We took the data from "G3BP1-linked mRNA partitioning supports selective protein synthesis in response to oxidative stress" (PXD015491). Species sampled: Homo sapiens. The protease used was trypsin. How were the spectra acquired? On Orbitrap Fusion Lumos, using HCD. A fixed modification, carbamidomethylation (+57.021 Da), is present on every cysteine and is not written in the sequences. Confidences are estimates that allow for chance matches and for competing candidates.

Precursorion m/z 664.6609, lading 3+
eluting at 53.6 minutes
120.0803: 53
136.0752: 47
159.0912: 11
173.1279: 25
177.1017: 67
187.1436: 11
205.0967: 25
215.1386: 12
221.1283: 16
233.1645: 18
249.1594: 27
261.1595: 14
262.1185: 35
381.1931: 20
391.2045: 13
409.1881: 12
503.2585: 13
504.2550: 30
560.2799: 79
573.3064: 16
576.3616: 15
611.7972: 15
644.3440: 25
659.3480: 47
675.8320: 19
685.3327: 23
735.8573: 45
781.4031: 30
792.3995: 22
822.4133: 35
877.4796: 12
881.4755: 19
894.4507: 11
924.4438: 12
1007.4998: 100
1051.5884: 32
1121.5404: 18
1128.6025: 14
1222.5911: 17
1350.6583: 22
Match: GFGFITFTNPEHASVAMR(+10)
Assignment confidence: 99%
Runners-up: none found
PTMs: a heavy SILAC label on R18 | Molecular formula: C84[13C]6H132N20[15N]4O25S | Share of listed intensity explained: 59% | Cleavages seen: 11 of 17 | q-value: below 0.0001 | Source protein: RNA-binding protein 3 (RBM3, P98179) | Organism: Homo sapiens | Precursor neutral mass: 1990.961 Da | Order not fixed by the main ion series: G1-F2, P10-E11, S14-R18
Ion assignments:
- Imm-F, 120.08
- a2, 177.10
- internal IT-CO, 187.14
- b2, 205.10
- internal IT, 215.14
- internal FI-CO, 233.16
- internal FI, 261.16
- b3, 262.12
- a4, 381.19
- y7(2+), 391.20
- b4, 409.19
- y9(2+), 504.26
- y5, 573.31
- y11(2+), 611.80
- y6, 644.34
- y12(2+), 685.33
- y13(2+), 735.86
- y7, 781.40
- y14(2+), 792.40
- y16(2+), 894.45
- y9, 1007.50
- y10, 1121.54
- y11, 1222.59